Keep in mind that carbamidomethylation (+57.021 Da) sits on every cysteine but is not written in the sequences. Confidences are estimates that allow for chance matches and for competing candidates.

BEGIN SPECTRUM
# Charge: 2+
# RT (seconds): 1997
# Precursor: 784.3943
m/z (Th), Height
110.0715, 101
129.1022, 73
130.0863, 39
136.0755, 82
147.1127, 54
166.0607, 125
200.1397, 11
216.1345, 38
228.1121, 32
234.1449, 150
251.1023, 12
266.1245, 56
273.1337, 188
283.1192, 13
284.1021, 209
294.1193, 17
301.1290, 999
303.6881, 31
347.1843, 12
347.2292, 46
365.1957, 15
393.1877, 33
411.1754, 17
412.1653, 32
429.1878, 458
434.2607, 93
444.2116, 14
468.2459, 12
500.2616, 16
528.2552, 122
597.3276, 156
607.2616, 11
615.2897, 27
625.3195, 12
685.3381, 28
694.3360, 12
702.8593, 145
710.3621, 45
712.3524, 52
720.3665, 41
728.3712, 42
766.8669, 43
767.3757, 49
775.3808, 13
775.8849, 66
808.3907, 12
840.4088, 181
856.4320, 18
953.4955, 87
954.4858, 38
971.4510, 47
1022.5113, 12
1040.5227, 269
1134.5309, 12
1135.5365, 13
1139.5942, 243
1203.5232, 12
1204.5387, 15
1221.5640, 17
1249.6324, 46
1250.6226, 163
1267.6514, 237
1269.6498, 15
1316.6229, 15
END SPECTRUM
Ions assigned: [(147.1127, "y1 +K"), (234.1449, "y2 +S"), (347.2292, "y3 +L"), (434.2607, "y4 +S"), (597.3276, "y5 +Y"), (712.3524, "y6 +D"), (840.4088, "y8 +GA"), (953.4955, "y9 +L"), (1040.5227, "y10 +S"), (1139.5942, "y11 +V"), (1267.6514, "y12 +Q"), (702.8593, "y13²⁺ +H"), (301.1290, "b2 +YH"), (429.1878, "b3 +Q"), (528.2552, "b4 +V"), (615.2897, "b5 +S"), (728.3712, "b6 +L"), (856.4320, "b8 +GA"), (971.4510, "b9 +D"), (1134.5309, "b10 +Y"), (1221.5640, "b11 +S"), (129.1022, "y1-H2O"), (130.0863, "y1-NH3"), (216.1345, "y2-H2O"), (694.3360, "y6-H2O"), (468.2459, "y9-H2O²⁺"), (1022.5113, "y10-H2O"), (1249.6324, "y12-H2O"), (1250.6226, "y12-NH3"), (625.3195, "y12-H2O²⁺"), (283.1192, "b2-H2O"), (411.1754, "b3-H2O"), (412.1653, "b3-NH3"), (710.3621, "b6-H2O"), (767.3757, "b7-H2O"), (1316.6229, "b12-H2O"), (273.1337, "a2"), (500.2616, "a4"), (775.3808, "precursor-H2O²⁺"), (775.8849, "precursor-NH3²⁺"), (251.1023, "internal YS"), (266.1245, "internal HQ"), (365.1957, "internal HQV"), (110.0715, "imm. H"), (136.0755, "imm. Y"), (1135.5365, "b10 13C")]
Match: YHQVSLGADYSLSK
Probability correct: 0.99
Mods: none; Chemical formula: C70H106N18O23; Monoisotopic mass: 1566.7678 Da; Explained intensity: 87%; Bonds covered: 12 of 13; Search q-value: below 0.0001; Order not shown by the fragments: G7-A8

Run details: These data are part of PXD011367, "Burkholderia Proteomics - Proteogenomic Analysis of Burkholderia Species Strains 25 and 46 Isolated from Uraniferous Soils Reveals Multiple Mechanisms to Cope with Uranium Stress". Sample: Burkholderia sp. H5.7(2011). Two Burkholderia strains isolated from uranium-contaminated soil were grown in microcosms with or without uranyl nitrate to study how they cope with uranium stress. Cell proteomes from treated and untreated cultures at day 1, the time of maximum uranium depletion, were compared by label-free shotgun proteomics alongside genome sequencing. Conditions of this sample: strain: SRS-46; genome: SAMN08567954; material: cells; treatment: uranyl nitrate; dose: 1000 µM uranium; time: 1 day; medium: 4 M medium with 0.04% yeast extract. Digest: trypsin. Tandem mass spectra were obtained on Q Exactive.